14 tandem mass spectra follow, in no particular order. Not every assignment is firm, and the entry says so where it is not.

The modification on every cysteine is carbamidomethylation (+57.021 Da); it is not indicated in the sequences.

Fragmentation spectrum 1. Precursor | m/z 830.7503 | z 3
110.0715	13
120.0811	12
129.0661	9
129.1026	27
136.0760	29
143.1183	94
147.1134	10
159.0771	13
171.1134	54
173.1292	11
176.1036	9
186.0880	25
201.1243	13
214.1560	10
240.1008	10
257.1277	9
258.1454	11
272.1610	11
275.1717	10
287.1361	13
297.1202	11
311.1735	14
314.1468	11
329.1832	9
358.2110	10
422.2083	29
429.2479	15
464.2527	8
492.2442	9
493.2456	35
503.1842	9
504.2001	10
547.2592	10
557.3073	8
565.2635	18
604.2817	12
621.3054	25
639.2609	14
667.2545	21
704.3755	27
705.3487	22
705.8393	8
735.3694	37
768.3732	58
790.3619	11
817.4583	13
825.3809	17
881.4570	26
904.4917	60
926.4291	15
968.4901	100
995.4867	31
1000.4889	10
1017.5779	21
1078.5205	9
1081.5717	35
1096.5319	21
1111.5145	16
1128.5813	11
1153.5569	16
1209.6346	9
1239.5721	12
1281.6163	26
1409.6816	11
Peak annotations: y1 +K (147.1134) | y2 +Q (275.1717) | y3 +M(ox) (422.2083) | y4 +A (493.2456) | y5 +Q (621.3054) | y6 +F (768.3732) | y7 +L (881.4570) | y8 +S (968.4901) | y9 +I (1081.5717) | y10 +Q (1209.6346) | b2 +AV (171.1134) | b3 +T (272.1610) | b4 +G (329.1832) | b5 +Y (492.2442) | b7 +KD (735.3694) | b9 +PY (995.4867) | b10 +T (1096.5319) | b11 +G (1153.5569) | b12 +Q (1281.6163) | b13 +Q (1409.6816) | y1-H2O (129.1026) | y2-NH3 (258.1454) | y3-CH4SO (358.2110) | y4-CH4SO (429.2479) | y5-CH4SO (557.3073) | y5-NH3 (604.2817) | y6-CH4SO (704.3755) | y7-CH4SO (817.4583) | y8-CH4SO (904.4917) | y9-CH4SO (1017.5779) | b4-H2O (311.1735) | b10-H2O (1078.5205) | a2 (143.1183) | a5 (464.2527) | int(TG) (159.0771) | int(VT-CO) (173.1292) | int(GQ) (186.0880) | int(VT) (201.1243) | int(QQ) (257.1277) | int(TGQ) (287.1361) | int(GQQ) (314.1468) | immonium F (120.0811) | immonium Y (136.0760)
Call: AVTGYKDPYTGQQISLFQAM(ox)QK [99%]
Elemental formula: C111H172N28O35S
Precursor mass error: +1.2 ppm
Matched intensity: 79%
Backbone bonds with an ion: 18 of 21

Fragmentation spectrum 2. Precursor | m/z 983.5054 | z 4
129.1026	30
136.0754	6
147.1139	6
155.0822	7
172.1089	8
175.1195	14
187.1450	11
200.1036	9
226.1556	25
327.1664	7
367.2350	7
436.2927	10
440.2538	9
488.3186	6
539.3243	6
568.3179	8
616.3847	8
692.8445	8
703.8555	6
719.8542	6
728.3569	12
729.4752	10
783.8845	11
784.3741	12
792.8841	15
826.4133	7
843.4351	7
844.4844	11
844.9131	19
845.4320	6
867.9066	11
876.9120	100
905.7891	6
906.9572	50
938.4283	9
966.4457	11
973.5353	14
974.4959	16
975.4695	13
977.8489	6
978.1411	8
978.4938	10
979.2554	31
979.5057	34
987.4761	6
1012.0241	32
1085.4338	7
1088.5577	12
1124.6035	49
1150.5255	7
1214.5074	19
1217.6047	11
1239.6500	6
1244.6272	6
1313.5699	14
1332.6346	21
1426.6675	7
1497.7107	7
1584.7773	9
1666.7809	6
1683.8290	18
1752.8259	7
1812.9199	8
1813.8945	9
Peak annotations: y1 +R (175.1195) | y4 +SIL (488.3186) | y5 +Q (616.3847) | y6 +I (729.4752) | y7 +D (844.4844) | y8 +E (973.5353) | y9 +D (1088.5577) | y10 +E (1217.6047) | y11 +D (1332.6346) | y16 (1812.9199) | y16²⁺ (906.9572) | y18²⁺ +PL (1012.0241) | y20²⁺ +PK (1124.6035) | y34³⁺ (1244.6272) | b2 +QA (200.1036) | b8 (843.4351) | b13²⁺ (692.8445) | b14²⁺ +A (728.3569) | b15 +E (1584.7773) | b15²⁺ (792.8841) | b16 +V (1683.8290) | b8-NH3 (826.4133) | b14-NH3²⁺ (719.8542) | b15-H2O²⁺ (783.8845) | b15-NH3²⁺ (784.3741) | b16-NH3 (1666.7809) | b34-NH3²⁺ (1813.8945) | a2 (172.1089) | precursor-NH3⁴⁺ (979.2554) | int(PK) (226.1556) | int(PKPL) (436.2927) | precursor-NH3⁴⁺ iso1 (979.5057)
Call: QASASERLPSVEEAEVPKPLPPASKDEDEDIQSILR [90%]
Elemental formula: C168H276N46O62
Precursor mass error: +1.7 ppm
Matched intensity: 55%
Backbone bonds with an ion: 17 of 35

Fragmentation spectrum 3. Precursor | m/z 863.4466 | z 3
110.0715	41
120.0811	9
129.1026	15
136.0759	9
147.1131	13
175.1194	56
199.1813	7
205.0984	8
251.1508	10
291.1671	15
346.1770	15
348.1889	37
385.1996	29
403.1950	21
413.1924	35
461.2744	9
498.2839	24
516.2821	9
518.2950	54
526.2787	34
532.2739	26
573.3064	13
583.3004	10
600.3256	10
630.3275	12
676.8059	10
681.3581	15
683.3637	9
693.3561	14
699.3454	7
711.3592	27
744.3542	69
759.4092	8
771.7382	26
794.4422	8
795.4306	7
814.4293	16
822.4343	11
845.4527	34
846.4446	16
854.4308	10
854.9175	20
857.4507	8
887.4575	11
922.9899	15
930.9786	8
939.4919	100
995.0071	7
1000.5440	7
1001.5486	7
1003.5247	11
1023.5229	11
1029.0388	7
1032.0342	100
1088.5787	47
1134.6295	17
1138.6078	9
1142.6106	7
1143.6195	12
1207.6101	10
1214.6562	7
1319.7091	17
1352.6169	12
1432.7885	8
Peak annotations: y1 +R (175.1194) | y4 +ELD (532.2739) | y6 +PD (744.3542) | y14²⁺ (822.4343) | y16²⁺ +PH (939.4919) | y17²⁺ +Q (1003.5247) | y18²⁺ +G (1032.0342) | y19²⁺ +L (1088.5787) | y20³⁺ +H (771.7382) | y22³⁺ +GA (814.4293) | b2 +FG (205.0984) | b4 +AH (413.1924) | b5 +L (526.2787) | b6 +G (583.3004) | b7 +Q (711.3592) | b17²⁺ (922.9899) | b19²⁺ +PD (1029.0388) | b22²⁺ +ELD (1207.6101) | y16-NH3²⁺ (930.9786) | y17-NH3²⁺ (995.0071) | y18-NH3²⁺ (1023.5229) | b7-H2O (693.3561) | a4 (385.1996) | a5 (498.2839) | a7 (683.3637) | precursor-H2O³⁺ (857.4507) | int(HL) (251.1508) | immonium H (110.0715) | immonium F (120.0811)
Call: FGAHLGQPHSTTIIIRDPDELDR [90%]
Elemental formula: C113H178N34O36
Precursor mass error: +1.4 ppm
Matched intensity: 61%
Backbone bonds with an ion: 11 of 22

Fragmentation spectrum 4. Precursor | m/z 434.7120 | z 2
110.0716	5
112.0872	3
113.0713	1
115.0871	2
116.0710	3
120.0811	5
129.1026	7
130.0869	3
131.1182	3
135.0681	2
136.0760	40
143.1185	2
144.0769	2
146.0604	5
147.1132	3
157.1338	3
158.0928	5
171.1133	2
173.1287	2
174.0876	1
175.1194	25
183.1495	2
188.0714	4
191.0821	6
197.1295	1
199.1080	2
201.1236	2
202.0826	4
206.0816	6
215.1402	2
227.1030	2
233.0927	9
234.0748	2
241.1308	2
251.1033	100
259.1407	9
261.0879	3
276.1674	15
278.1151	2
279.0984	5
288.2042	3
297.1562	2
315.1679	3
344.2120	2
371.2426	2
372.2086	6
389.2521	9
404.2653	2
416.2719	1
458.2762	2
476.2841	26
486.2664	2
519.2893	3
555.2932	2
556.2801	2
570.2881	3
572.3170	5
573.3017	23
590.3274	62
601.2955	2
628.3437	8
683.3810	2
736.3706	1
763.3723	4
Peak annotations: y1 +R (175.1194) | y2 +T (276.1674) | y3 +L (389.2521) | y4 +S (476.2841) | y5 +N (590.3274) | b2 +DY (279.0984) | y1-NH3 (158.0928) | y2-NH3 (259.1407) | y3-H2O (371.2426) | y4-H2O (458.2762) | y5-H2O (572.3170) | y5-NH3 (573.3017) | y6-NH3 (736.3706) | b2-H2O (261.0879) | a2 (251.1033) | int(SL-CO) (173.1287) | int(NS-CO) (174.0876) | int(LT-H2O) (197.1295) | int(SL) (201.1236) | int(NS) (202.0826) | int(LT) (215.1402) | int(YN) (278.1151) | int(NSL-H2O) (297.1562) | int(NSL) (315.1679) | immonium R-NH3 (112.0872) | immonium Y (136.0760)
Call: DYNSLTR [99%]
Elemental formula: C36H57N11O14
Precursor mass error: +0.9 ppm
Matched intensity: 74%
Backbone bonds with an ion: 5 of 6

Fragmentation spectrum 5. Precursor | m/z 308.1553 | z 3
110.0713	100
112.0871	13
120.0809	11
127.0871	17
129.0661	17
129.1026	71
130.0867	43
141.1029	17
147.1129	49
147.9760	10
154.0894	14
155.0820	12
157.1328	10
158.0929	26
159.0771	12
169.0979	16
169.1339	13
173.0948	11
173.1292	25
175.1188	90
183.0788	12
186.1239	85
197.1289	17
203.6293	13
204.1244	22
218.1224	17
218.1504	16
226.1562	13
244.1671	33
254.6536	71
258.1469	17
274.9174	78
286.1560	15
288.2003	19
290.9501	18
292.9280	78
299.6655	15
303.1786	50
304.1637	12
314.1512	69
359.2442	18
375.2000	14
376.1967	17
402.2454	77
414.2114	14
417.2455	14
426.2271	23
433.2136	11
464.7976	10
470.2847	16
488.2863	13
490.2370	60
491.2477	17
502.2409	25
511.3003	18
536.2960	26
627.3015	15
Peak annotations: y1 +R (175.1188) | y3 +NS (376.1967) | b3 +FER (433.2136) | b4 +G (490.2370) | y1-NH3 (158.0929) | immonium R-NH3 (112.0871) | immonium F (120.0809)
Call: FERGGNSR [90%]
Elemental formula: C37H59N15O13
Precursor mass error: +2.6 ppm
Matched intensity: 14%
Backbone bonds with an ion: 4 of 7

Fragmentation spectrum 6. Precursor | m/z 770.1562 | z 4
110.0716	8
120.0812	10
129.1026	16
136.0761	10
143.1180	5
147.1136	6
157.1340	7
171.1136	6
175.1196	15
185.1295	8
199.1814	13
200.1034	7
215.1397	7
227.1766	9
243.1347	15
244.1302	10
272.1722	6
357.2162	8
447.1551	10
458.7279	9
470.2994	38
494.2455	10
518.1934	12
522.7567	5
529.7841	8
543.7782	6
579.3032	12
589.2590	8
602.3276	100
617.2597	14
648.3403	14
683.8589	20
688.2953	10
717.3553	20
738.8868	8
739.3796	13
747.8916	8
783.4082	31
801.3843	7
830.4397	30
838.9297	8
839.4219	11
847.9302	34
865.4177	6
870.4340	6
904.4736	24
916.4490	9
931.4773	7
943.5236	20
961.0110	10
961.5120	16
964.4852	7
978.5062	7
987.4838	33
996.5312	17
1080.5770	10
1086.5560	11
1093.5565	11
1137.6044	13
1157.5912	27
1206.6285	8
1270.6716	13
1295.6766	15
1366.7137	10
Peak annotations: y1 +R (175.1196) | y6 (602.3276) | y7 +D (717.3553) | y8 +I (830.4397) | y9 +I (943.5236) | y10 +H (1080.5770) | y11 +G (1137.6044) | y13 +GT (1295.6766) | y13²⁺ (648.3403) | y14 +A (1366.7137) | y14²⁺ (683.8589) | y15²⁺ +Q (747.8916) | y16²⁺ +A (783.4082) | y17²⁺ +E (847.9302) | y18²⁺ +L (904.4736) | y19²⁺ +L (961.0110) | y20²⁺ +A (996.5312) | b2 +KD (244.1302) | b3 +L (357.2162) | b4 +L (470.2994) | b8 (916.4490) | b8²⁺ (458.7279) | b9 +A (987.4838) | b9²⁺ (494.2455) | b10 +V (1086.5560) | b10²⁺ (543.7782) | b11 +A (1157.5912) | b11²⁺ (579.3032) | b12 +L (1270.6716) | y15-H2O²⁺ (738.8868) | y15-NH3²⁺ (739.3796) | y17-H2O²⁺ (838.9297) | y17-NH3²⁺ (839.4219) | int(AV-CO) (143.1180) | int(AL-CO) (157.1340) | int(AV) (171.1136) | int(AL) (185.1295) | int(LL-CO) (199.1814) | int(AQ) (200.1034) | int(LE-CO) (215.1397) | int(LL) (227.1766) | int(LE) (243.1347) | int(PSDM(ox)) (447.1551) | int(PSDM(ox)A) (518.1934) | int(PSDM(ox)AV) (617.2597) | immonium H (110.0716) | y19²⁺ iso1 (961.5120)
Call: KDLLPSDM(ox)AVALLEAQAGTGHIIDPATSAR [99%]
Elemental formula: C132H221N37O45S
Precursor mass error: +3.0 ppm
Matched intensity: 84%
Backbone bonds with an ion: 20 of 29

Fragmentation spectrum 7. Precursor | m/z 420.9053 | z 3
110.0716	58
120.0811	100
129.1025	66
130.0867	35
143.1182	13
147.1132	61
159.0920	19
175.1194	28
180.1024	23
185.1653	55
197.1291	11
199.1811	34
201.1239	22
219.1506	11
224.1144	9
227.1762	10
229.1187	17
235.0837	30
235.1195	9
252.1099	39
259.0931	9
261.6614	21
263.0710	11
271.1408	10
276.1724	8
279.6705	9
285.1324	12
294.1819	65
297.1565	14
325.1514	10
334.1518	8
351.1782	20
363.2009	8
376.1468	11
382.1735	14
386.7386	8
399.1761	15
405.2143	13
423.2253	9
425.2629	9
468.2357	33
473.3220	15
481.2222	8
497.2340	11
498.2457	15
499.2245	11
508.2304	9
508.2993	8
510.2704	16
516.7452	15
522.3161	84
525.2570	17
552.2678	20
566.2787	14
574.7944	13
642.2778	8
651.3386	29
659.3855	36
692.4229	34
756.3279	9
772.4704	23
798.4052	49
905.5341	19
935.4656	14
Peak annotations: y1 +R (175.1194) | y4 +GLK (473.3220) | y6 +GE (659.3855) | y7 +L (772.4704) | y7²⁺ (386.7386) | b2-CH4SO (197.1291)
Call: LM(ox)DLLGEGLKR [90%]
Elemental formula: C54H97N15O17S
Precursor mass error: +2.6 ppm
Matched intensity: 8%
Backbone bonds with an ion: 4 of 10

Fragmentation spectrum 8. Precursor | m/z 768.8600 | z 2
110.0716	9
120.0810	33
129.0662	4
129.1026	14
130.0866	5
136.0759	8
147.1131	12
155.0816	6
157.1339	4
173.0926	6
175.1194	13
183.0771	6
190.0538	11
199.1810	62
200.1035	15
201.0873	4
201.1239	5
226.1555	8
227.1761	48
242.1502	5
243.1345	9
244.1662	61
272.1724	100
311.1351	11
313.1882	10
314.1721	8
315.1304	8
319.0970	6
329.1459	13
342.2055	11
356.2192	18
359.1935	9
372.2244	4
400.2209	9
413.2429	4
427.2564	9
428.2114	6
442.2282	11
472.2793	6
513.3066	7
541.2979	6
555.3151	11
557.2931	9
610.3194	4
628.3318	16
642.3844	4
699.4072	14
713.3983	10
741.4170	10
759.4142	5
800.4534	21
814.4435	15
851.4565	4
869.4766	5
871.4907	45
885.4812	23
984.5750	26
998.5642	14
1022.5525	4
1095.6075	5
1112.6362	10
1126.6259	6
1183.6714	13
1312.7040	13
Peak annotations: y1 +K (147.1131) | b1 +(ac)-M(ox) (190.0538) | b2 +E (319.0970) | y1-H2O (129.1026) | y1-NH3 (130.0866)
Call: (ac)-M(ox)EVM(ox)NLMEQPIK [50%] or (ac)-M(ox)EVMNLM(ox)EQPIK [25%] or (ac)-M(ox)EVMNLM(ox)EQIPK [10%]

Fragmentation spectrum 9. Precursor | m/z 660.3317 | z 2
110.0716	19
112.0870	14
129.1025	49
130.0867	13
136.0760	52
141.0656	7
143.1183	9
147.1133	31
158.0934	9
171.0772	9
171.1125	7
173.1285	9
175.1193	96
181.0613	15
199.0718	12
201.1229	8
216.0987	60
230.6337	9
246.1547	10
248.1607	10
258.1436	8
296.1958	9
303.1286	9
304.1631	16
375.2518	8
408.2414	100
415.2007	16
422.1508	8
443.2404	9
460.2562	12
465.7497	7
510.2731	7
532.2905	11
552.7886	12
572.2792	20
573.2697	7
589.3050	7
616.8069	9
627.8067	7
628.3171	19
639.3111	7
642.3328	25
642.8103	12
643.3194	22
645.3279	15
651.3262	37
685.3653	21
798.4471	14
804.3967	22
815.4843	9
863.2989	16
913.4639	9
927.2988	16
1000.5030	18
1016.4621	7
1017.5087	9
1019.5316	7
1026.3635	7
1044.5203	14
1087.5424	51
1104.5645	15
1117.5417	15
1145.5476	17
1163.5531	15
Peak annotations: y1 +R (175.1193) | y2 +E (304.1631) | y3 +R (460.2562) | y4 +E (589.3050) | y6 +LL (815.4843) | y6²⁺ (408.2414) | y7²⁺ +D (465.7497) | y9 +SS (1104.5645) | y9²⁺ (552.7886) | y10²⁺ +Q (616.8069) | b2 +SQ (216.0987) | b3 +S (303.1286) | b10 (1145.5476) | b10²⁺ (573.2697) | y1-NH3 (158.0934) | y3-NH3 (443.2404) | y4-NH3 (572.2792) | y5-NH3 (685.3653) | y6-NH3 (798.4471) | y7-NH3 (913.4639) | y8-NH3 (1000.5030) | y9-NH3 (1087.5424) | b2-NH3 (199.0718) | precursor-H2O²⁺ (651.3262) | immonium R-NH3 (112.0870)
Call: SQSSDLLERER [99%]
Elemental formula: C52H90N18O22
Precursor mass error: +0.9 ppm
Matched intensity: 51%
Backbone bonds with an ion: 9 of 10

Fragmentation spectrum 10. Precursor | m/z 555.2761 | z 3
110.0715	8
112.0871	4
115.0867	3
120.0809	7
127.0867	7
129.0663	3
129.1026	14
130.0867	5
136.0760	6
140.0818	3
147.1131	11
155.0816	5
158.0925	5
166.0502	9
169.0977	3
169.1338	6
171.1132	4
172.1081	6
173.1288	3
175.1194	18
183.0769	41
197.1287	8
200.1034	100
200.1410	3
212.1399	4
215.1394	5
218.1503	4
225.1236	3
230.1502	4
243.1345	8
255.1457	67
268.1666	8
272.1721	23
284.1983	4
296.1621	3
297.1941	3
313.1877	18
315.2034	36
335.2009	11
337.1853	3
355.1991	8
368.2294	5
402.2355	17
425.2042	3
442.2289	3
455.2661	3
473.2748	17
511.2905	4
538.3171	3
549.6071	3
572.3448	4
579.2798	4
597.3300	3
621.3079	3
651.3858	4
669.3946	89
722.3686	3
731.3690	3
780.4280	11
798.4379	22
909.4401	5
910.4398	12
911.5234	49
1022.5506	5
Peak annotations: y1 +R (175.1194) | y5 (621.3079) | y6 +T (722.3686) | b9²⁺ (579.2798) | y1-NH3 (158.0925) | b4-NH3 (538.3171) | precursor-NH3³⁺ (549.6071) | immonium R-NH3 (112.0871) | immonium F (120.0809)
Call: RRELEEETNAFNR [90%]
Elemental formula: C68H110N24O25
Precursor mass error: -0.6 ppm
Matched intensity: 6%
Backbone bonds with an ion: 4 of 12

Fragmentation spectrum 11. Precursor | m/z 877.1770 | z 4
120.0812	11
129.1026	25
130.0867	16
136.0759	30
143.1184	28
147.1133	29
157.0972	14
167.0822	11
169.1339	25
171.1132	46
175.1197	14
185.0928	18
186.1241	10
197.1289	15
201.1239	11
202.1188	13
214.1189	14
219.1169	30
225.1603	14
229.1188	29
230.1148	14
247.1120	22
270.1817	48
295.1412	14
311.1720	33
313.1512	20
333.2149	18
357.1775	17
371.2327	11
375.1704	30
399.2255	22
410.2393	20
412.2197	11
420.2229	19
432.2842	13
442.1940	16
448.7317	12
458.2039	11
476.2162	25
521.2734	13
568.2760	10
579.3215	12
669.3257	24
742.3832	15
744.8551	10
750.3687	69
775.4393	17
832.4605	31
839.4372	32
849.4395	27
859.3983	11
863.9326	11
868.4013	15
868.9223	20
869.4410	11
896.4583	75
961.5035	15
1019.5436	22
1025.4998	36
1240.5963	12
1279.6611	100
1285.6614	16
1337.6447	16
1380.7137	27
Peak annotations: y1 +K (147.1133) | y3 +SV (333.2149) | y4 +V (432.2842) | y5 +M(ox) (579.3215) | y6 +Y (742.3832) | y7 +P (839.4372) | y7²⁺ (420.2229) | y8 +G (896.4583) | y8²⁺ (448.7317) | y9 +E (1025.4998) | y11 +SQ (1240.5963) | y12 +P (1337.6447) | y12²⁺ (669.3257) | b2 +GL (171.1132) | b3 +V (270.1817) | b4 +E (399.2255) | y1-H2O (129.1026) | y1-NH3 (130.0867) | y7-CH4SO (775.4393) | y8-CH4SO (832.4605) | y9-CH4SO (961.5035) | y10-H2O²⁺ (568.2760) | a2 (143.1184) | a4 (371.2327) | int(PSQ-H2O) (295.1412) | int(PVN) (311.1720) | int(PSQ) (313.1512) | int(PVNV) (410.2393) | int(PSQE) (442.1940) | immonium Y (136.0759)
Call: GLVEPVNVVDNGDGTHTVTYTPSQEGPYM(ox)VSVK [90%]
Elemental formula: C152H237N39O54S
Precursor mass error: +2.0 ppm
Matched intensity: 50%
Backbone bonds with an ion: 13 of 32

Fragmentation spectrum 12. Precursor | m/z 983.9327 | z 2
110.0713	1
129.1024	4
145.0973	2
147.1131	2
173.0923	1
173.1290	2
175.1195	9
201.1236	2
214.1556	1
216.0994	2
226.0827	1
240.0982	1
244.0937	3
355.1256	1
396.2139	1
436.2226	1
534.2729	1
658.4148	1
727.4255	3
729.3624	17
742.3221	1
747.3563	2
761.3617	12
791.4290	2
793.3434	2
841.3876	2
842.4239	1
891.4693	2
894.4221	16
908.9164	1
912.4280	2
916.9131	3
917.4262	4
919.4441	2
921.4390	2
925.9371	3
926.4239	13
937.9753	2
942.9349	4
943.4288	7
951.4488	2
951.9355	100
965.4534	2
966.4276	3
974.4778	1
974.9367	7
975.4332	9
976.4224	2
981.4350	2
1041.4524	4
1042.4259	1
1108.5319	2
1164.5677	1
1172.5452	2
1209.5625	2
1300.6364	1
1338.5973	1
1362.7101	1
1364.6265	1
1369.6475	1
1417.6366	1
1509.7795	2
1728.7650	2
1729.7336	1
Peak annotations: y1 +R (175.1195) | y6 (791.4290) | y14²⁺ (761.3617) | y17²⁺ +SQD (926.4239) | y6-CH4SO (727.4255) | y10-NH3 (1172.5452) | y14-CH4SO²⁺ (729.3624) | y17-CH4SO²⁺ (894.4221) | y17-H2O²⁺ (917.4262) | precursor-CH4SO²⁺ (951.9355) | precursor-H2O²⁺ (974.9367) | precursor-NH3²⁺ (975.4332)
Call: DSQDAGGFGPEDRLM(ox)AER [60%]

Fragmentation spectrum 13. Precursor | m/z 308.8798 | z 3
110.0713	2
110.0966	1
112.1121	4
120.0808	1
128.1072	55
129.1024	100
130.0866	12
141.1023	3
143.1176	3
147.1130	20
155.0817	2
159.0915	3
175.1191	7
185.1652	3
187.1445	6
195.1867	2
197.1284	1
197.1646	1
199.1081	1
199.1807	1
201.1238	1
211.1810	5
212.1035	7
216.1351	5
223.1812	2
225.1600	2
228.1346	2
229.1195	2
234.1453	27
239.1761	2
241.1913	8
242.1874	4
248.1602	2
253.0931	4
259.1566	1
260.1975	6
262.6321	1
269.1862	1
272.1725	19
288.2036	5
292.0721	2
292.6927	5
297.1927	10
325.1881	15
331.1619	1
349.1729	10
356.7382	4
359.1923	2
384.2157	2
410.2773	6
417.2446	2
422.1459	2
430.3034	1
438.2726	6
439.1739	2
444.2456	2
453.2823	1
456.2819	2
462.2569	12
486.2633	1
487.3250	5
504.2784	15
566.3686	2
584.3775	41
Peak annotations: y1 +K (147.1130) | y2 +L (260.1975) | y3²⁺ +L (187.1445) | y4 +G (430.3034) | y5 +G (487.3250) | y6 +P (584.3775) | y6²⁺ (292.6927) | y7²⁺ +K (356.7382) | y1-H2O (129.1024) | y1-NH3 (130.0866) | y2-H2O (242.1874) | a2 (185.1652) | int(PGG) (212.1035) | int(GGL) (228.1346) | int(PGGL) (325.1881) | int(PGGLL) (438.2726)
Call: VLKPGGLLK [99%]
Elemental formula: C44H81N11O10
Precursor mass error: +0.8 ppm
Matched intensity: 48%
Backbone bonds with an ion: 7 of 8

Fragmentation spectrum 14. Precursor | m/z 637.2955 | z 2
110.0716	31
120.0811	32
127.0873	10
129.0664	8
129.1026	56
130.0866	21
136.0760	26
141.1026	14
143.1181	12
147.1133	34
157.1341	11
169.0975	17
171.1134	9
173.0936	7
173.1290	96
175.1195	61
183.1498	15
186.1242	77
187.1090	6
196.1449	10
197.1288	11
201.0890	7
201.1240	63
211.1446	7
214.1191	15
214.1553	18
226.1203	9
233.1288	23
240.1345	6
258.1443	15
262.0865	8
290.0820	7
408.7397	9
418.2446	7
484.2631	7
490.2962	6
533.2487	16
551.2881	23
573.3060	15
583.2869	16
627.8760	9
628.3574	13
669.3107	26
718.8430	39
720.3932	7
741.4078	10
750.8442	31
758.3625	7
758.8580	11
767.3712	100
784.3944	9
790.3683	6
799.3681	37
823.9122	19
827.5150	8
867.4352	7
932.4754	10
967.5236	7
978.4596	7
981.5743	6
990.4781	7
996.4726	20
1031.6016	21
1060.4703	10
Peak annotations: y1 +K (147.1133) | y6 (784.3944) | y8 +EM(ox) (1060.4703) | b2 +NV (214.1191) | y1-H2O (129.1026) | y1-NH3 (130.0866) | y2-H2O (258.1443) | y6-CH4SO (720.3932) | y6-NH3 (767.3712) | y7-CH4SO (867.4352) | y8-CH4SO (996.4726) | a2 (186.1242) | immonium F (120.0811)
Call: NVEM(ox)FM(ox)TIEK [90%]
Elemental formula: C54H88N12O19S2
Precursor mass error: +2.7 ppm
Matched intensity: 32%
Backbone bonds with an ion: 3 of 9

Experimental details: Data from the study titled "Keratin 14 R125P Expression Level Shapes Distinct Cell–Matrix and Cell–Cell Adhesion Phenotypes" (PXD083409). The sample was taken from Homo sapiens. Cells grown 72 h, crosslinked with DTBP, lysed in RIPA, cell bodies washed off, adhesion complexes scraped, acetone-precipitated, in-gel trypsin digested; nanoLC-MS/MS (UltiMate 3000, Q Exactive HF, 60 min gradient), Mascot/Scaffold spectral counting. Recorded for this sample: material: integrin adhesion complexes from keratinocytes; time: 72 h culture; extract: DTBP-crosslinked integrin adhesion complex isolation, in-gel trypsin digestion. The proteins had been digested by trypsin. The instrument used was Q Exactive HF.